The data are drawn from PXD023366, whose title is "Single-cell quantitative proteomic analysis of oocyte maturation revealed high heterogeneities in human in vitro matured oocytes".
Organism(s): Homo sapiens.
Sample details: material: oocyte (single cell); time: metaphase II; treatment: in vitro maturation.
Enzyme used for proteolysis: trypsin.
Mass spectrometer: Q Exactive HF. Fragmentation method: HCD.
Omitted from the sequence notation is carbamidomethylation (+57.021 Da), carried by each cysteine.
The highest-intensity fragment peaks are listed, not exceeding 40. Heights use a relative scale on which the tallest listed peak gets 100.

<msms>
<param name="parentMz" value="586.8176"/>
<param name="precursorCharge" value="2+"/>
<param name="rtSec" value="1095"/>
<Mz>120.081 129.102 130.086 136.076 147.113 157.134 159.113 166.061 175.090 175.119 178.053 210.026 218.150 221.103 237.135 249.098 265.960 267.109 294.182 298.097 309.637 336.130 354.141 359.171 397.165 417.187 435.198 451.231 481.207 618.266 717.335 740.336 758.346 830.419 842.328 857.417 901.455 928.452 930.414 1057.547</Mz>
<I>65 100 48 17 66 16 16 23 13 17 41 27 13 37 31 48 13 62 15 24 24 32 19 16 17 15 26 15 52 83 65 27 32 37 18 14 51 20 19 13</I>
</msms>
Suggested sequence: MAGHQLLQFK (0.65)
Fragment matches: y1-H2O at 129.102; y1 at 147.113; Imm-F at 120.081; y1-NH3 at 130.086; b4 at 397.165; y2 at 294.182; a2 at 175.090